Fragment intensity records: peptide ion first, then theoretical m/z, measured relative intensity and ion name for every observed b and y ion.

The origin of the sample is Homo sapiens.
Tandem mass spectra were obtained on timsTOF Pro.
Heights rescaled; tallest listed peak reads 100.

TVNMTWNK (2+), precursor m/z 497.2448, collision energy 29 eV
(261.156, 69) <y2>
(315.166, 64) <b3>
(447.235, 64) <y3>
(548.283, 44) <y4>
(679.323, 23) <y5>
(793.366, 77) <y6>
(892.435, 100) <y7>

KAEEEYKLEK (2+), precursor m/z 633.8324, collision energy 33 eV
(276.155, 100) <y2>
(389.239, 51) <y3>
(587.267, 60) <b5>
(680.398, 54) <y5>
(750.330, 61) <b6>
(809.440, 41) <y6>
(878.425, 61) <b7>
(991.509, 40) <b8>
(1067.526, 38) <y8>
(1120.552, 29) <b9>
(1138.563, 31) <y9>

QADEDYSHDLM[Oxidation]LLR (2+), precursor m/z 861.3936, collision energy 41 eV
(401.287, 41) <y3>
(661.407, 48) <y5>
(722.263, 81) <b6>
(776.433, 100) <y6>
(913.492, 17) <y7>
(1000.524, 83) <y8>
(1163.588, 38) <y9>
(1174.465, 39) <b10>
(1278.615, 24) <y10>

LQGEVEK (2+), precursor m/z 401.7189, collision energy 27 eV
(242.150, 38) <b2>
(276.155, 96) <y2>
(375.224, 81) <y3>
(504.266, 51) <y4>
(561.288, 83) <y5>
(689.346, 100) <y6>

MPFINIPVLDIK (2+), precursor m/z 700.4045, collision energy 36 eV
(375.224, 39) <y3>
(376.169, 52) <b3>
(488.308, 68) <y4>
(603.296, 80) <b5>
(684.429, 100) <y6>
(716.380, 52) <b6>
(797.513, 83) <y7>
(911.556, 39) <y8>
(1024.640, 59) <y9>
(1140.612, 64) <b10>
(1171.708, 56) <y10>